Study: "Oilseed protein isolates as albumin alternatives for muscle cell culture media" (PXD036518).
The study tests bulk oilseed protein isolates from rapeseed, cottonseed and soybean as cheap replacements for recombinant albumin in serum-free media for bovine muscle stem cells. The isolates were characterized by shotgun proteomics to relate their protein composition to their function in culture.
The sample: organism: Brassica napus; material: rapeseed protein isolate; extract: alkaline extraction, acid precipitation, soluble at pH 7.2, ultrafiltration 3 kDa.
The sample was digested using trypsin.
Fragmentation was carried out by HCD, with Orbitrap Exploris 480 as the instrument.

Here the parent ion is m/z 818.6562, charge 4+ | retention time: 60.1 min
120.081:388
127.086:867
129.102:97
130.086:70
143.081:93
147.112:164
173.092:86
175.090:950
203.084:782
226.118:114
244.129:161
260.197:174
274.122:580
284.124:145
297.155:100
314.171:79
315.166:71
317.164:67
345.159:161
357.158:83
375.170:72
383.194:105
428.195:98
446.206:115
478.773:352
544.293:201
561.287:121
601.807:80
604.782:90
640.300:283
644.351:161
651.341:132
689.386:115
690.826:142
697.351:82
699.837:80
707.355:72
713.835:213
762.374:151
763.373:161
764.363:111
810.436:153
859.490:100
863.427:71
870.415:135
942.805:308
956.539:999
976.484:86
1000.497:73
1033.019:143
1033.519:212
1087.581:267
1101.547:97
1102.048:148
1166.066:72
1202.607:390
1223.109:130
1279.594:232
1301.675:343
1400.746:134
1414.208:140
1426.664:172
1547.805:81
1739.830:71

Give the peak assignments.
147.112 -> y1+, 260.197 -> y2+, 561.287 -> y5+, 689.386 -> y6+, 859.490 -> y8+, 956.539 -> y9+, 478.773 -> y9++, 1087.581 -> y10+, 544.293 -> y10++, 1202.607 -> y11+, 601.807 -> y11++, 1301.675 -> y12+, 651.341 -> y12++, 1400.746 -> y13+, 1547.805 -> y14+, 1033.019 -> y19++, 1101.547 -> y20++, 1166.066 -> y21++, 942.805 -> y26+++, 976.484 -> y27+++, 203.084 -> b2+, 274.122 -> b3+, 345.159 -> b4+, 446.206 -> b5+, 129.102 -> y1-H2O+, 130.086 -> y1-NH3+, 428.195 -> b5-H2O+, 175.090 -> a2+, 317.164 -> a4+, 143.081 -> internal AA, 173.092 -> internal AT, 226.118 -> internal AAT-H2O, 244.129 -> internal AAT, 284.124 -> internal PAD, 314.171 -> internal VVD, 375.170 -> internal MAAT, 383.194 -> internal PADV, 120.081 -> immonium F, 1033.519 -> y19++ 13C, 1102.048 -> y20++ 13C

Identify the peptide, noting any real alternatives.
AMAATPADVIEHPDAYAFVVDMPGIKGDEIK
Confidence in the match: firm

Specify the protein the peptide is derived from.
(rape) hypothetical protein (DARMORV10_C09P64820.1, A0A816J642, Brassica napus), residues 40 to 70.

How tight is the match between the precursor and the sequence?
With a calculated m/z of 818.6558, the error comes to +0.5 ppm.